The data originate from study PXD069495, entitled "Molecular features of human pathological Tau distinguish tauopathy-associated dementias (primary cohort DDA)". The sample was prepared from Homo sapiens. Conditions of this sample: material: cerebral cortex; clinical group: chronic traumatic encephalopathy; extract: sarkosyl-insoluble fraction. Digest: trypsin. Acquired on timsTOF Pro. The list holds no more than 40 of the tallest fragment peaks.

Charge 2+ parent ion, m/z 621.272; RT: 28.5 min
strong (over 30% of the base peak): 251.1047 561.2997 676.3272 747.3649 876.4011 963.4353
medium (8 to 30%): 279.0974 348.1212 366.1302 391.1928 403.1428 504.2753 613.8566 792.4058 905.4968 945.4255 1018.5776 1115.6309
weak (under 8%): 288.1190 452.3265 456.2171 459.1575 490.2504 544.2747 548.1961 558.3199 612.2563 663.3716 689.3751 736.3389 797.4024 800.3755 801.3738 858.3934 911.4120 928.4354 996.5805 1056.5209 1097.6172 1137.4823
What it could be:
- DYSEADGLSER	very strong, 99%
PTMs: none | Monoisotopic mass: 1240.5208 Da | Explained intensity: 74% | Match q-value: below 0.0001 | Protein: Band 4.1-like protein 1 (EPB41L1, Q9H4G0) | Protein positions: 67-77 | Protein's organism: Homo sapiens | Residues whose order the peaks leave open: D1-Y2, S9-R11
What each peak is: 747.3649 [y7], 963.4353 [y9], 561.2997 [y5], 676.3272 [y6], 251.1047 [a2], 876.4011 [y8], 391.1928 [y3], 504.2753 [y4], 348.1212 [b3-H2O], 945.4255 [y9-H2O], 366.1302 [b3], 279.0974 [b2], 403.1428 [internal-SEAD], 612.2563 [parent-H2O^2+], 858.3934 [y8-H2O], 288.1190 [internal-SEA], 548.1961 [b5-H2O], 544.2747 [y5-NH3]